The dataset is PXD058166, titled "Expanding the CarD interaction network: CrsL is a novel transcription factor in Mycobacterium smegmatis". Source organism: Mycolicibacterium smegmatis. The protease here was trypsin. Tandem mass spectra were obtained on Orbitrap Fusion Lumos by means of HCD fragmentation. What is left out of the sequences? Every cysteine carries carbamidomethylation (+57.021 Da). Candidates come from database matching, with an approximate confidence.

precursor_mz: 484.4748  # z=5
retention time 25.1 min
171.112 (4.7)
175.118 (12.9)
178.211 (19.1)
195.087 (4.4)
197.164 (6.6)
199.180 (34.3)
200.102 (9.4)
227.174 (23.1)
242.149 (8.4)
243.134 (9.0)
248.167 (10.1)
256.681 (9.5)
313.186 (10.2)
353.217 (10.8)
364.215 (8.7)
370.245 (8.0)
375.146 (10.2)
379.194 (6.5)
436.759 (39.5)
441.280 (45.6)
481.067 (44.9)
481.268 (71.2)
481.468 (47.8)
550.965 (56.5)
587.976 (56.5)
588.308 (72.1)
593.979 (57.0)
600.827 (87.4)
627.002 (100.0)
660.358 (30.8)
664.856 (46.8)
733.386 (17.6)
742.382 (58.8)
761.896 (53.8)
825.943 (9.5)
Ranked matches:
- KLQAVVEKGHQGAAEMLRPISR: 0.99
Modified residues: none; Formula: C104H180N34O30S; Precursor mass error: +2.1 ppm
Fragment matches:
internal-AV: 171.112
y(1): 175.118
internal-GH: 195.087
internal-QA: 200.102
internal-LQ: 242.149
internal-LQA: 313.186
b(3)-17: 353.217
b(10)^3: 364.215
b(3): 370.245
y(7)^2: 436.759
b(4): 441.280
prec-17^5: 481.067
prec-17^5+i: 481.268
prec-17^5+2i: 481.468
y(15)^3: 550.965
y(16)^3: 593.979
y(11)^2: 600.827
y(17)^3: 627.002
y(12)^2: 664.856
y(13)^2: 733.386
y(14)^2: 761.896
y(15)^2: 825.943